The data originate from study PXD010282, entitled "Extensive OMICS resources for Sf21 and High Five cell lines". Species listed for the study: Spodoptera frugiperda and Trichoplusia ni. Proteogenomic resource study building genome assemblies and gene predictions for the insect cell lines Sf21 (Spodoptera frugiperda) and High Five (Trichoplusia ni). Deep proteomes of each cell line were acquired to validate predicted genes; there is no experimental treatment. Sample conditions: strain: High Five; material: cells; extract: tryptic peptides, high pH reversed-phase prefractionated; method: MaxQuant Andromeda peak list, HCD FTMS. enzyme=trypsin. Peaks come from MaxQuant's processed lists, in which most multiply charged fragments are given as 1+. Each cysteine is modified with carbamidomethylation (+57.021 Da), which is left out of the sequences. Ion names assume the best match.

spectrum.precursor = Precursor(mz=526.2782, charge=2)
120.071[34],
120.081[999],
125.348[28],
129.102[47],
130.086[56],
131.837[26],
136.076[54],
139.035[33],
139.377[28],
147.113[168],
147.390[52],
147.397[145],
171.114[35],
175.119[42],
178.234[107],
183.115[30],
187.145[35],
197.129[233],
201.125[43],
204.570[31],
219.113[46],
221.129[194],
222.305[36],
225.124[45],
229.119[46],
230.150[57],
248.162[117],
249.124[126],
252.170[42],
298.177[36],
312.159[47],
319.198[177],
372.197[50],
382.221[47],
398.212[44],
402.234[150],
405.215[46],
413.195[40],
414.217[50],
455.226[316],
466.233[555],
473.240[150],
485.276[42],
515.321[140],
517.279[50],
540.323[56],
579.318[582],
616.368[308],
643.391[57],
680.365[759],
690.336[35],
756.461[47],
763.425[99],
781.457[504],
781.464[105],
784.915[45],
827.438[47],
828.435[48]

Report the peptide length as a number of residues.
Number of residues: 9.

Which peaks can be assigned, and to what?
120.08: imm F
129.10: y1-H2O
130.09: y1-NH3
147.11: y1
197.13: a2
221.13: int(FT-CO)
225.12: b2
230.15: y2-H2O
248.16: y2
249.12: int(FT)
319.20: y3
372.20: b3
382.22: y7-CH4SO(2+)
402.23: y4-CH4SO
405.22: y7-H2O(2+)
414.22: y7(2+)
455.23: b4-H2O
466.23: y4
473.24: b4
515.32: y5-CH4SO
517.28: parent-H2O(2+)
579.32: y5
616.37: y6-CH4SO
680.37: y6
827.44: y7
828.44: y7 M+1

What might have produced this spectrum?
[-17.0265]-QLFTIM[+15.9949]ATK
Confidence: confident, 99%

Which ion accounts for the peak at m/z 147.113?
m/z: 147.113 | Ion: y1 | Description: the last residue (K), charge 1+

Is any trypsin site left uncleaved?
Count: 0.

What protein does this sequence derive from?
Uridine 5'-monophosphate synthase (LOC113492106, A0A7E5VAA5, Trichoplusia ni), residues 232 to 240.

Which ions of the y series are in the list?
y1, y2, y3, y4, y5, y6 and y7.